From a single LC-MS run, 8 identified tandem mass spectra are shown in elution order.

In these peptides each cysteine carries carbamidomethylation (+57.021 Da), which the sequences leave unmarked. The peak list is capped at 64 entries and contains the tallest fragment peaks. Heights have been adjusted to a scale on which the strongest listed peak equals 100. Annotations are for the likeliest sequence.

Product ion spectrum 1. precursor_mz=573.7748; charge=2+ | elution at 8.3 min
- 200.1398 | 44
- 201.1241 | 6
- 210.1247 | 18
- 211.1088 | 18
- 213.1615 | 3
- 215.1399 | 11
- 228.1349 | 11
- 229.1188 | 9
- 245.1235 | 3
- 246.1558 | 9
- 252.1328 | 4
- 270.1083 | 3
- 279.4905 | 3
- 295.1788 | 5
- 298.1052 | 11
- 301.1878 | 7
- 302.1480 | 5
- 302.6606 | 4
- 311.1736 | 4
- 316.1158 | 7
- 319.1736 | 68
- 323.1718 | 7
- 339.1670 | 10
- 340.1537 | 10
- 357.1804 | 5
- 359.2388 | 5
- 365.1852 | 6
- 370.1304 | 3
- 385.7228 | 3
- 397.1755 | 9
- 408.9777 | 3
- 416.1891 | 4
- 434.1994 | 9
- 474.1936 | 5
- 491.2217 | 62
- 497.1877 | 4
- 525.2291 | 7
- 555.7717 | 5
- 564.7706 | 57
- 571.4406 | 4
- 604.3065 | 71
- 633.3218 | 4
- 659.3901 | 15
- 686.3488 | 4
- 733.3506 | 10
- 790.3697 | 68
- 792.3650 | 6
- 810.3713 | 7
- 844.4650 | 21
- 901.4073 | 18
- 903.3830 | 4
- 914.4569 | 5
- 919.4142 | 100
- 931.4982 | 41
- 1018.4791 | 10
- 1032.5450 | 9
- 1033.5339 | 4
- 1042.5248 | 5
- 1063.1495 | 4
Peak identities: 319.1736 (y3 +GSR), 434.1994 (y4 +D), 491.2217 (y5 +G), 604.3065 (y6 +L), 302.6606 (y6²⁺), 733.3506 (y7 +E), 790.3697 (y8 +G), 919.4142 (y9 +E), 1018.4791 (y10 +V), 228.1349 (b2 +QV), 357.1804 (b3 +E), 245.1235 (y2-NH3), 302.1480 (y3-NH3), 416.1891 (y4-H2O), 474.1936 (y5-NH3), 901.4073 (y9-H2O), 210.1247 (b2-H2O), 211.1088 (b2-NH3), 339.1670 (b3-H2O), 340.1537 (b3-NH3), 397.1755 (b4-NH3), 525.2291 (b5-H2O), 810.3713 (b8-H2O), 200.1398 (a2), 564.7706 (p-H2O²⁺), 201.1241 (int(VE-CO)), 229.1188 (int(VE)), 298.1052 (int(EGE-H2O)), 316.1158 (int(EGE))
Candidate: QVEGELGDGSR
Conf.: firm

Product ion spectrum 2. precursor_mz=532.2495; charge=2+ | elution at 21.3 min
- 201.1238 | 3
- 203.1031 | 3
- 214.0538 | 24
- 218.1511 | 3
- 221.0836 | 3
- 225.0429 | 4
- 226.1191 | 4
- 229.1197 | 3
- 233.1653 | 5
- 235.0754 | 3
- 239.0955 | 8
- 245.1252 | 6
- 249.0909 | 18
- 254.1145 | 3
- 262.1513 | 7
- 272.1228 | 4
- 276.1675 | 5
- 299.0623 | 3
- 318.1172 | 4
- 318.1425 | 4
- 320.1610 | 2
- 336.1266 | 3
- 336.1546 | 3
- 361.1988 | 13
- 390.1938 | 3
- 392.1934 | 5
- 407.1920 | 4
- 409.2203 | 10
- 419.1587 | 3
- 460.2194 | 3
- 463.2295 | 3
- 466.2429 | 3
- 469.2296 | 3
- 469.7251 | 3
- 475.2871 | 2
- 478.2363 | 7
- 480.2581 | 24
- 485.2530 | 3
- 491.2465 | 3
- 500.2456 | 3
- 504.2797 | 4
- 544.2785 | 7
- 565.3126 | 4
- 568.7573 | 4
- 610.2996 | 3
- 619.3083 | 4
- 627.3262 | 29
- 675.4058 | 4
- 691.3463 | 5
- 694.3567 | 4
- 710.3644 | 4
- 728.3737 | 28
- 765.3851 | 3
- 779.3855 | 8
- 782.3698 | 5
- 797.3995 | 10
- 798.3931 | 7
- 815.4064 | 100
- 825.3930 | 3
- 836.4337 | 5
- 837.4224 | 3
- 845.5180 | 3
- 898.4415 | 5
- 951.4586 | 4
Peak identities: 262.1513 (y2 +SR), 409.2203 (y3 +F), 480.2581 (y4 +A), 627.3262 (y5 +F), 728.3737 (y6 +T), 815.4064 (y7 +S), 249.0909 (b2 +TM(ox)), 336.1266 (b3 +S), 245.1252 (y2-NH3), 392.1934 (y3-NH3), 463.2295 (y4-NH3), 610.2996 (y5-NH3), 710.3644 (y6-H2O), 797.3995 (y7-H2O), 898.4415 (y8-CH4SO), 272.1228 (b3-CH4SO), 419.1587 (b4-H2O), 500.2456 (p-CH4SO²⁺), 235.0754 (int(M(ox)S)), 320.1610 (int(TFA)), 336.1546 (int(STF)), 407.1920 (int(STFA))
Candidate: TM(ox)STFAFSR
Conf.: firm

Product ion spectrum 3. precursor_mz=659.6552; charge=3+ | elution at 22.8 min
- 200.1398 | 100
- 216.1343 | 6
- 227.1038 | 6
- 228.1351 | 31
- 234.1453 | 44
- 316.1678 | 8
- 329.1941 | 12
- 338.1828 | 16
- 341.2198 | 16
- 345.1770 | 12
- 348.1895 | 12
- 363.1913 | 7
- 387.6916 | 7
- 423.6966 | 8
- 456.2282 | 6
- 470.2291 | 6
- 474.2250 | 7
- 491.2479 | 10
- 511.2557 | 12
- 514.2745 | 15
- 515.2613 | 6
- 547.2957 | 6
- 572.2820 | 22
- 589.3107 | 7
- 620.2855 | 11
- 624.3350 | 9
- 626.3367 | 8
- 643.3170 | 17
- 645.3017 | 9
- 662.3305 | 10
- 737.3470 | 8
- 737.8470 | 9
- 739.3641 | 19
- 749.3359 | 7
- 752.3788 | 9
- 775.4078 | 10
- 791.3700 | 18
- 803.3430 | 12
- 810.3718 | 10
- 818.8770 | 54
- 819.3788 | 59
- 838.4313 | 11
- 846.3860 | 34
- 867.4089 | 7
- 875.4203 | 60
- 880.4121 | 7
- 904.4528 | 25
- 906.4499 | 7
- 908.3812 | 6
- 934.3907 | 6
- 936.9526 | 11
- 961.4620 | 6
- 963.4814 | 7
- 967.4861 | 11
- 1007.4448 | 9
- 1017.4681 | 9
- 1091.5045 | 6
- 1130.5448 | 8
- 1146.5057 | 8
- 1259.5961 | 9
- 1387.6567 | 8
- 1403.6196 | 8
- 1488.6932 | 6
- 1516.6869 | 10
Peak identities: 234.1453 (y2 +SK), 363.1913 (y3 +E), 491.2479 (y4 +Q), 620.2855 (y5 +E), 749.3359 (y6 +E), 846.3860 (y7 +P), 423.6966 (y7²⁺), 737.3470 (y12²⁺), 818.8770 (y13²⁺ +Y), 875.4203 (y14²⁺ +I), 228.1351 (b2 +NL), 341.2198 (b3 +I), 216.1343 (y2-H2O), 345.1770 (y3-H2O), 474.2250 (y4-NH3), 810.3718 (y13-NH3²⁺), 200.1398 (a2), 227.1038 (int(EP)), 737.8470 (y12²⁺ M+1), 819.3788 (y13²⁺ M+1)
Candidate: NLIYNRVEEPEEQESK
Conf.: good

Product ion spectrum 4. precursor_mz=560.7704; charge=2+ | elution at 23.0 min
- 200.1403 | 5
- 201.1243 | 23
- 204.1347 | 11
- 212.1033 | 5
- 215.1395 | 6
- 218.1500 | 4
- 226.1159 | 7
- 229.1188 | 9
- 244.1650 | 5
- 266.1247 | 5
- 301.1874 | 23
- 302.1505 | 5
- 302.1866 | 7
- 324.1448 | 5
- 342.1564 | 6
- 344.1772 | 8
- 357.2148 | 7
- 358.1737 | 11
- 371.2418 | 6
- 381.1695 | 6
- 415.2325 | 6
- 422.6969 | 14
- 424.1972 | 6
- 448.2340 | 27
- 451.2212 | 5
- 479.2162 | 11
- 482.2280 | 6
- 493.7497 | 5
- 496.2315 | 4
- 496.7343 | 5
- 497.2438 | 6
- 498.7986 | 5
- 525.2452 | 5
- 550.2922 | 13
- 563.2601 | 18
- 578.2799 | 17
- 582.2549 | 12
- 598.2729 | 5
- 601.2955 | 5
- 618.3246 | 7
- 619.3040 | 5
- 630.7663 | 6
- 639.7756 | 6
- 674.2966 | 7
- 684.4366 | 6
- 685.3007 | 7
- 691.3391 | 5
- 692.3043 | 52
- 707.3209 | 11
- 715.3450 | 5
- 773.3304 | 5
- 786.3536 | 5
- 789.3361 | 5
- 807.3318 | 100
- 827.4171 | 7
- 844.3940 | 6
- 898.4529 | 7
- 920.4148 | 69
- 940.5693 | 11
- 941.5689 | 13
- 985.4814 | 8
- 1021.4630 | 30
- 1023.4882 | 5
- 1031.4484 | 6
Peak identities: 448.2340 (y3 +CLR), 563.2601 (y4 +D), 692.3043 (y5 +E), 807.3318 (y6 +D), 920.4148 (y7 +I), 1021.4630 (y8 +T), 201.1243 (b2 +VT), 674.2966 (y5-H2O), 215.1395 (int(TI)), 229.1188 (int(ID))
Candidate: VTIDEDCLR
Conf.: firm

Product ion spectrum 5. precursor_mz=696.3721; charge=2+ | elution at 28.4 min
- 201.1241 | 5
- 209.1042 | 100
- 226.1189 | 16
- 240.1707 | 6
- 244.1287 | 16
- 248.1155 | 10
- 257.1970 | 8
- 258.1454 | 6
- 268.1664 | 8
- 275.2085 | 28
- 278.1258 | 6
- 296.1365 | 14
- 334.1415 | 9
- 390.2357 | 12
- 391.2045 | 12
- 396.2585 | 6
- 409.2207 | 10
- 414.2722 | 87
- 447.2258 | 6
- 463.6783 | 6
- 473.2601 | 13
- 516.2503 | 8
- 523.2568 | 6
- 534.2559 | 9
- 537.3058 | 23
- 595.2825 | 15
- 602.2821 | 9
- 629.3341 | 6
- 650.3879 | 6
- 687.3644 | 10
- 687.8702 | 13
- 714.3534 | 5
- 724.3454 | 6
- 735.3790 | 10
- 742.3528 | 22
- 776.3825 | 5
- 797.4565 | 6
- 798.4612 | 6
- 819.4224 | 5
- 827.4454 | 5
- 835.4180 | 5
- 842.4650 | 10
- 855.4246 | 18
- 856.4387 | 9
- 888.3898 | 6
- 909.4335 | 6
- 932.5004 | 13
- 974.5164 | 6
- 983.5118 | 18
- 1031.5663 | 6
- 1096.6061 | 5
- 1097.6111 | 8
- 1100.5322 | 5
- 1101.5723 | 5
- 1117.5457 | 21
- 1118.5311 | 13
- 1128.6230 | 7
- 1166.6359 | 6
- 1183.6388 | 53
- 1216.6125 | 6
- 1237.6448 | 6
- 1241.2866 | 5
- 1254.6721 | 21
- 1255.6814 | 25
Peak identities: 275.2085 (y2 +KK), 390.2357 (y3 +D), 537.3058 (y4 +F), 650.3879 (y5 +I), 797.4565 (y6 +F), 983.5118 (y8 +GE), 1096.6061 (y9 +L), 1183.6388 (y10 +S), 1254.6721 (y11 +A), 209.1042 (b2 +HA), 296.1365 (b3 +S), 409.2207 (b4 +L), 595.2825 (b6 +GE), 742.3528 (b7 +F), 257.1970 (y2-H2O), 1237.6448 (y11-NH3), 278.1258 (b3-H2O), 724.3454 (b7-H2O), 714.3534 (a7), 687.3644 (p-H2O²⁺), 201.1241 (int(SL)), 244.1287 (int(DK)), 258.1454 (int(SLG)), 334.1415 (int(GEF)), 447.2258 (int(LGEF)), 523.2568 (int(FIFD)), 687.8702 (p-H2O²⁺ M+1), 1255.6814 (y11 M+1)
Candidate: HASLGEFIFDKK
Conf.: firm

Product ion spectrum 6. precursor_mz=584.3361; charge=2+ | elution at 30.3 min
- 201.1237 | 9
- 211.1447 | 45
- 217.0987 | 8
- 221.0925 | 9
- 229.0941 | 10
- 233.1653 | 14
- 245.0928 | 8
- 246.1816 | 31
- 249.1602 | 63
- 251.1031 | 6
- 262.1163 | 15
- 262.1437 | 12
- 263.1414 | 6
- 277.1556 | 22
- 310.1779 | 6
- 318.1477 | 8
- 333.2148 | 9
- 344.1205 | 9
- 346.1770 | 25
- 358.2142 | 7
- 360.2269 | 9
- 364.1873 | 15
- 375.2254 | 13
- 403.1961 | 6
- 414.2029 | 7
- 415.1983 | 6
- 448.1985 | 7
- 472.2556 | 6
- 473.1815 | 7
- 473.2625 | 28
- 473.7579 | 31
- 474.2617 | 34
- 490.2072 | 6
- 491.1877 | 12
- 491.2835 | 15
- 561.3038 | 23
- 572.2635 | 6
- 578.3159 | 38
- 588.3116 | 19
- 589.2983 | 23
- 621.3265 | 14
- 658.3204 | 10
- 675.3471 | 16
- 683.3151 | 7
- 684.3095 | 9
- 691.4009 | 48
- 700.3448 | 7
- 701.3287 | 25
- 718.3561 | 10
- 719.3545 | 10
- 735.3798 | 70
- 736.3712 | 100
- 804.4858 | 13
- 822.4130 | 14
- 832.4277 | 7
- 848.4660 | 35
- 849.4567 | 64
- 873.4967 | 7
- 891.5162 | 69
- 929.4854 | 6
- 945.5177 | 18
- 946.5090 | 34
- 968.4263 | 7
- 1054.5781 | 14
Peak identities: 246.1816 (y2 +VK), 333.2148 (y3 +S), 491.2835 (y5 +GT), 578.3159 (y6 +S), 691.4009 (y7 +I), 804.4858 (y8 +I), 891.5162 (y9 +S), 1054.5781 (y10 +Y), 277.1556 (b2 +IY), 364.1873 (b3 +S), 474.2617 (y5-NH3), 346.1770 (b3-H2O), 249.1602 (a2)
Candidate: IYSIISGTSVK
Conf.: firm

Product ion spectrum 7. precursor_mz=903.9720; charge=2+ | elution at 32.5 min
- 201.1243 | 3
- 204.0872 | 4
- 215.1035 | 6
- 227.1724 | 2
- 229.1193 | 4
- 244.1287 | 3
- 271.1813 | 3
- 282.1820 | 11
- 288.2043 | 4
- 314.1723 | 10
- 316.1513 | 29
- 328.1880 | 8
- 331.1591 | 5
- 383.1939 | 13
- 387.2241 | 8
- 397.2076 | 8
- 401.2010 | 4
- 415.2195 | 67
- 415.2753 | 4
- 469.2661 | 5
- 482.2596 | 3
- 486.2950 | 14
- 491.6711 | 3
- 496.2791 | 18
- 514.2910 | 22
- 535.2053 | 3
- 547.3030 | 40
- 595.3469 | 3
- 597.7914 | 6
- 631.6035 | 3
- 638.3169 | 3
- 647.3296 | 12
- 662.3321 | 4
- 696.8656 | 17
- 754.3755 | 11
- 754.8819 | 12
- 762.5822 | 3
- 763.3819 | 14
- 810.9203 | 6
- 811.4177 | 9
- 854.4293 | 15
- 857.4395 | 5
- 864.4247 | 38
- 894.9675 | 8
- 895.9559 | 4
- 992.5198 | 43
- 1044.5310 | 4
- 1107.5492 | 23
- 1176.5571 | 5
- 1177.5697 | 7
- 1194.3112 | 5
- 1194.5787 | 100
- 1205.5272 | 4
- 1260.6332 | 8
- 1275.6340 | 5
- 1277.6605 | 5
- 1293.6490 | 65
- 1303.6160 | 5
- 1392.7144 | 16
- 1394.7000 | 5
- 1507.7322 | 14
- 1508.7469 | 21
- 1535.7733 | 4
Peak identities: 288.2043 (y2 +IR), 547.3030 (y4 +CV), 662.3321 (y5 +D), 763.3819 (y6 +T), 864.4247 (y7 +T), 992.5198 (y8 +K), 1107.5492 (y9 +D), 1194.5787 (y10 +S), 597.7914 (y10²⁺), 1293.6490 (y11 +V), 647.3296 (y11²⁺), 1392.7144 (y12 +V), 696.8656 (y12²⁺), 1507.7322 (y13 +D), 754.3755 (y13²⁺), 810.9203 (y14²⁺ +I), 854.4293 (y15²⁺ +S), 415.2195 (b4), 514.2910 (b5 +V), 1260.6332 (b12), 271.1813 (y2-NH3), 1176.5571 (y10-H2O), 1177.5697 (y10-NH3), 1275.6340 (y11-H2O), 638.3169 (y11-H2O²⁺), 282.1820 (b3-H2O), 397.2076 (b4-H2O), 496.2791 (b5-H2O), 595.3469 (b6-H2O), 387.2241 (a4), 486.2950 (a5), 894.9675 (p-H2O²⁺), 201.1243 (int(SI)), 215.1035 (int(DV)), 229.1193 (int(ID)), 244.1287 (int(DK)), 314.1723 (int(DVV)), 316.1513 (int(SID)), 328.1880 (int(IDV)), 331.1591 (int(SDK)), 401.2010 (int(DVVS)), 754.8819 (y13²⁺ M+1), 811.4177 (y14²⁺ M+1), 1508.7469 (y13 M+1)
Candidate: VSIDVVSDKTTDCVIR
Conf.: firm

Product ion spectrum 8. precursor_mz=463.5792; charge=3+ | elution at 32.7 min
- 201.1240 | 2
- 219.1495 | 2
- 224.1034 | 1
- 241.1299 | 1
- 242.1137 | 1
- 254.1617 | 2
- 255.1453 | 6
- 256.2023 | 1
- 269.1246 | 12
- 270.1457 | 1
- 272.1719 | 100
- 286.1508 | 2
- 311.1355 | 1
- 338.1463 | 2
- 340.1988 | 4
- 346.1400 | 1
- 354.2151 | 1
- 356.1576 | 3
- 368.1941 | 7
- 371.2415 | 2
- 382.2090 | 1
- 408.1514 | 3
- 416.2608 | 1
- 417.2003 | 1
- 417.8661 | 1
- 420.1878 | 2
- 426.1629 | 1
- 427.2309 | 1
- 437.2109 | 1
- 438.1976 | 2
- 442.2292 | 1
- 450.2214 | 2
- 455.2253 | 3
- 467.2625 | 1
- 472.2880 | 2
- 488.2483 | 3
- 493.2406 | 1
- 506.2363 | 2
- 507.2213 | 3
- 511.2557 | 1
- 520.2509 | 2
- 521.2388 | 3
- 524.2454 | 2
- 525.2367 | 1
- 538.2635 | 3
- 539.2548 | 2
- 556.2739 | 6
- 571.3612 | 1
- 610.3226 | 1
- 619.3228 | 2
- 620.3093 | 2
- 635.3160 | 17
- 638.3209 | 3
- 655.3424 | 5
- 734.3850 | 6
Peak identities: 272.1719 (y2 +PR), 488.2483 (y4 +TD), 635.3160 (y5 +F), 734.3850 (y6 +V), 638.3209 (y12²⁺), 201.1240 (b2 +LS), 442.2292 (b5 +SPG), 556.2739 (b6 +N), 655.3424 (b7 +V), 254.1617 (y2-H2O), 255.1453 (y2-NH3), 270.1457 (b3-H2O), 538.2635 (b6-H2O), 224.1034 (int(SPG-H2O)), 242.1137 (int(SPG)), 269.1246 (int(PGN)), 356.1576 (int(SPGN)), 368.1941 (int(PGNV)), 467.2625 (int(PGNVV))
Candidate: LSSPGNVVFTDPR
Conf.: firm

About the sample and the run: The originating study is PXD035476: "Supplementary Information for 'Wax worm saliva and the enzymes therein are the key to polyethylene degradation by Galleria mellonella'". Organism of origin: Galleria mellonella. Recorded for this sample: material: saliva; time: larva; medium: beeswax. Proteins were cut into peptides with trypsin. Analysis was carried out on Q Exactive HF.